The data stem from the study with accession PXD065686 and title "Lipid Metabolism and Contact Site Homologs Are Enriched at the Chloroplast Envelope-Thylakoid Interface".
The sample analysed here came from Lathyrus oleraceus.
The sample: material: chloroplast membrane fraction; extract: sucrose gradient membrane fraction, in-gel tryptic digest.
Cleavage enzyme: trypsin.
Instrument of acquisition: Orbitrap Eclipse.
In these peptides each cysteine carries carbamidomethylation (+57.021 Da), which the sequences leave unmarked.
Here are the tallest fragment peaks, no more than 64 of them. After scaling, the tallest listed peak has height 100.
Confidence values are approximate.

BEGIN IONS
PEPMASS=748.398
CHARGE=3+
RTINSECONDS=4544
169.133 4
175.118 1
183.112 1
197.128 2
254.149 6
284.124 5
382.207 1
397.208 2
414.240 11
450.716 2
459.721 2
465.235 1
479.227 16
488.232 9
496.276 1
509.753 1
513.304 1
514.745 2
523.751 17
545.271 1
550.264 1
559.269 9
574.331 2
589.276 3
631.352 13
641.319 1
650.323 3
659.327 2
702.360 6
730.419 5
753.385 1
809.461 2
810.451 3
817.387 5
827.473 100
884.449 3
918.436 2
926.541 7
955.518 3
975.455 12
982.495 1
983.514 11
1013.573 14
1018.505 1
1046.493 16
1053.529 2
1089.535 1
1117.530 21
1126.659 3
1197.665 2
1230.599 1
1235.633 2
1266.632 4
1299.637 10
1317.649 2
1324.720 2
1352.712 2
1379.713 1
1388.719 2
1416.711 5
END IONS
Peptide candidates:
#1 RGM(ox)EVIDTGAALSVPVGGATLGR	99%
Calculated mass: 2242.1740 Da
Intensity explained: 88%
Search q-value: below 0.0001
Neutral mass: 2242.172 Da
Identified fragments:
  827.47 y9
  1117.53 b11
  523.75 b10(2+)
  479.23 b9-H2O(2+)
  1046.49 b10
  1013.57 y11
  631.35 y7
  975.46 b9
  414.24 y9(2+)
  1299.64 b13-H2O
  488.23 b9(2+)
  559.27 b11(2+)
  926.54 y10
  254.15 internal PVG
  702.36 b6
  817.39 b7
  1416.71 b14
  730.42 y8
  169.13 internal VP-CO
  589.28 b5
  1126.66 y12
  650.32 b13-H2O(2+)
  810.45 y9-NH3
  514.75 b10-H2O(2+)
  1053.53 b11-CH4SO
  918.44 b8
  197.13 internal VP
  574.33 y6
  1388.72 a14
  659.33 b13(2+)
  809.46 y9-H2O
  450.72 b8-H2O(2+)
  1352.71 b14-CH4SO
  1317.65 b13
  459.72 b8(2+)
  982.50 b10-CH4SO
  550.26 b11-H2O(2+)
  175.12 y1
  1089.54 a11
  1018.51 a10
  753.39 b7-CH4SO
  382.21 internal PVGGA